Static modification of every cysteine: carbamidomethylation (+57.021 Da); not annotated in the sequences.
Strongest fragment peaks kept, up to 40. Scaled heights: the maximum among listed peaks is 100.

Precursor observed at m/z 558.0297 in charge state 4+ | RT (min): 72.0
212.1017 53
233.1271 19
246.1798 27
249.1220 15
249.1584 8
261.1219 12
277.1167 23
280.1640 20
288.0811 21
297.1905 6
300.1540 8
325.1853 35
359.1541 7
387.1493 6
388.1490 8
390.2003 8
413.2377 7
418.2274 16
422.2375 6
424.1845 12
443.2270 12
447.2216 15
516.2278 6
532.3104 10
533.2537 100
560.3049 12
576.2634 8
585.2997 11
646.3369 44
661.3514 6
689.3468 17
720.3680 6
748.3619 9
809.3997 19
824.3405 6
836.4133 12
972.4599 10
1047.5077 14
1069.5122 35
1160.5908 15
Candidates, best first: {"FELGLEFPNLPYYIDGDVK": 0.99}
Molecular formula: C107H153N21O31; Precursor error: -6.5 ppm; Explained intensity: 88%; Bond coverage: 14 of 18; Residues the ladder does not order: F1-E2, P8-N9, G16-D17, V18-K19
Fragment assignments:
internal-PN 212.10
internal-PY-28 233.13
y2 246.18
a2 249.12
internal-PY 261.12
b2 277.12
internal-DGD 288.08
internal-ELG 300.15
internal-PNL 325.19
internal-DGDV 387.15
b3 390.20
internal-ELGL 413.24
y4 418.23
internal-PNLP 422.24
internal-PYY 424.18
b4 447.22
y5-17 516.23
a5 532.31
y5 533.25
b5 560.30
internal-PNLPY 585.30
y6 646.34
a6 661.35
b6 689.35
internal-PNLPYY 748.36
y7 809.40
b7 836.41
y8 972.46
b9 1047.51
y9 1069.51
b10 1160.59

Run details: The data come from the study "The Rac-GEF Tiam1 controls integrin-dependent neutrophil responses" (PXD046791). This one is from Mus musculus. Conditions of this sample: material: neutrophils; treatment: fMLP; bait GST-Rac1-G15A; extract: GST-Rac1-G15A pull-down, high-pH reversed-phase fractions. The peptides result from digestion with trypsin. Which instrument and fragmentation? Orbitrap Fusion Lumos and HCD.